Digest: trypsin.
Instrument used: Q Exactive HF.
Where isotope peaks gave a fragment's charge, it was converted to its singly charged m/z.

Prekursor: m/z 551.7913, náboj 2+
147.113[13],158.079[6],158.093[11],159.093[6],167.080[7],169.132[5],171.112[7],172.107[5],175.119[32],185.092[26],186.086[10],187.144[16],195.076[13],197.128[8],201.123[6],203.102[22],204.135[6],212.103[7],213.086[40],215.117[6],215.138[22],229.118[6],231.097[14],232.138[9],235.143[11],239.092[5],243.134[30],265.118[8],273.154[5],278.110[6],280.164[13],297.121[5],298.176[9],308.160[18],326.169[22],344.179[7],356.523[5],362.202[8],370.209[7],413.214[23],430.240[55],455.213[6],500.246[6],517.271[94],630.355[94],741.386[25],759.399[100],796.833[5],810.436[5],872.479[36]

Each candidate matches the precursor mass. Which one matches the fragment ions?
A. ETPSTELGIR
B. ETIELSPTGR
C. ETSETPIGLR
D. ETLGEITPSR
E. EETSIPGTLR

ETIELSPTGR, listed as B. Ion matches (b and y): 3 for A, 9 for B, 3 for C, 5 for D and 1 for E.

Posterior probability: 0.99
Annotation:
175.12  y1
232.14  y2
430.24  y4
517.27  y5
630.36  y6
759.40  y7
872.48  y8
231.10  b2
344.18  b3
158.09  y1-17
215.12  y2-17
413.21  y4-17
500.25  y5-17
741.39  y7-18
213.09  b2-18
326.17  b3-18
455.21  b4-18
203.10  a2
167.08  internal SP-18
185.09  internal SP
187.14  internal TI-28
197.13  internal TI-18
201.12  internal LS
215.14  internal TI
243.13  internal IE
280.16  internal LSP-18
298.18  internal LSP